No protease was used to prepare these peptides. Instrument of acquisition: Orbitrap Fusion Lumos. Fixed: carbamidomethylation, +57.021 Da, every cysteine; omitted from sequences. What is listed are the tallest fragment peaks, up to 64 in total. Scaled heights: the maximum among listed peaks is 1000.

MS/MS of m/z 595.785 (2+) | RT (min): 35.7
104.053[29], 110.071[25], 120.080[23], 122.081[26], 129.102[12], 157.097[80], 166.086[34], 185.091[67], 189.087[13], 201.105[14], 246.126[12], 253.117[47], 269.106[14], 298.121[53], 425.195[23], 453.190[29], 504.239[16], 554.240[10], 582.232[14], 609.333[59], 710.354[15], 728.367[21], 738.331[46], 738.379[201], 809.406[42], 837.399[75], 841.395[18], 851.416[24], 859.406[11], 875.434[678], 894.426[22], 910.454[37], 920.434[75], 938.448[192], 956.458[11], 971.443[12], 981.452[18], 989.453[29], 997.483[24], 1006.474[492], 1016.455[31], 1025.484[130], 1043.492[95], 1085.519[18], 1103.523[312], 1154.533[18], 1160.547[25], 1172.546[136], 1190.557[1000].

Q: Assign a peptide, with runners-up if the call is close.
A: SPMHERVTSF
ID confidence: 0.99
Competing matches: none

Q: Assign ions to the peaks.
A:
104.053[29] Imm-M, 110.071[25] Imm-H, 120.080[23] Imm-F, 122.081[26] none, 129.102[12] none, 157.097[80] a2, 166.086[34] y1, 185.091[67] b2, 189.087[13] internal TS, 201.105[14] none, 246.126[12] none, 253.117[47] y2, 269.106[14] internal MH, 298.121[53] b3-H2O, 425.195[23] a4, 453.190[29] b4, 504.239[16] b9-H2O^2+, 554.240[10] a5, 582.232[14] b5, 609.333[59] y5, 710.354[15] none, 728.367[21] none, 738.331[46] b6, 738.379[201] y6, 809.406[42] a7, 837.399[75] b7, 841.395[18] none, 851.416[24] none, 859.406[11] none, 875.434[678] y7, 894.426[22] none, 910.454[37] a8, 920.434[75] b8-H2O, 938.448[192] b8, 956.458[11] none, 971.443[12] none, 981.452[18] none, 989.453[29] y8-NH3, 997.483[24] a9, 1006.474[492] y8, 1016.455[31] none, 1025.484[130] b9, 1043.492[95] none, 1085.519[18] y9-H2O, 1103.523[312] y9, 1154.533[18] none, 1160.547[25] none, 1172.546[136] none, 1190.557[1000] precursor.

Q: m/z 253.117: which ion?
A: You are looking at y2 at m/z 253.117, which corresponds to the last 2 residues (SF), charge 1+.

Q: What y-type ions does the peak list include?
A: y1, y2, y5, y6, y7, y8 and y9.

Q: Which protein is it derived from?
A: Uncharacterized protein KIAA0930 (KIAA0930, Q6ICG6, Homo sapiens), residues 279 to 288.

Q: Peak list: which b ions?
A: b2, b4, b5, b6, b7, b8 and b9.